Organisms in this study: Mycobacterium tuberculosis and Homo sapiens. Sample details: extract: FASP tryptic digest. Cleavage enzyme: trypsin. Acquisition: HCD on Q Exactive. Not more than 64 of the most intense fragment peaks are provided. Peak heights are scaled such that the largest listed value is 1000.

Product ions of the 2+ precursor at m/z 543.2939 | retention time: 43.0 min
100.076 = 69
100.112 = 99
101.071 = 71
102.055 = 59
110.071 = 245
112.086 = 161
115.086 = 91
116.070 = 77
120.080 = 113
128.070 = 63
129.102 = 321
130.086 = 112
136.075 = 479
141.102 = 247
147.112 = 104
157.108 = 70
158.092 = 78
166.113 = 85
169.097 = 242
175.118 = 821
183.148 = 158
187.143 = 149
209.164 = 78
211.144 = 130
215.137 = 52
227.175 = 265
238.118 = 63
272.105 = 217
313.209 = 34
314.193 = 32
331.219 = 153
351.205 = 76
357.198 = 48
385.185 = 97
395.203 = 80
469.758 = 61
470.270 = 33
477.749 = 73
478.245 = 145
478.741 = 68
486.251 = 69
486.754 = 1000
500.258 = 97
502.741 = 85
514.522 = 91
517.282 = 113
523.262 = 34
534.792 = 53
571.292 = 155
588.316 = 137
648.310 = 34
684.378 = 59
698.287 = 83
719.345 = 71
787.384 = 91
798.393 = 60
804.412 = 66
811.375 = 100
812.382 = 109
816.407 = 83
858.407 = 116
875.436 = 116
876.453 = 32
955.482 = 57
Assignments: [(175.118, "y1"), (331.219, "y2"), (517.282, "y4"), (588.316, "y5"), (351.205, "y6++"), (804.412, "y7"), (486.754, "y9++"), (211.144, "b2"), (385.185, "b4"), (157.108, "y1-H2O"), (158.092, "y1-NH3"), (313.209, "y2-H2O"), (314.193, "y2-NH3"), (500.258, "y4-NH3"), (571.292, "y5-NH3"), (684.378, "y6-NH3"), (787.384, "y7-NH3"), (955.482, "y9-NH3"), (477.749, "y9-H2O++"), (478.245, "y9-NH3++"), (183.148, "a2"), (141.102, "internal-PA-CO"), (169.097, "internal-PA"), (272.105, "internal-PAC"), (102.055, "imm(E)"), (112.086, "imm(R-NH3)")]
Peptide candidates: {"IPACIAGERR": 0.99}
Elemental formula: C45H80N16O13S; Calculated monoisotopic mass: 1084.5811 Da; Precursor mass error: -7.3 ppm; Matched intensity: 54%; Bond coverage: 8 of 9; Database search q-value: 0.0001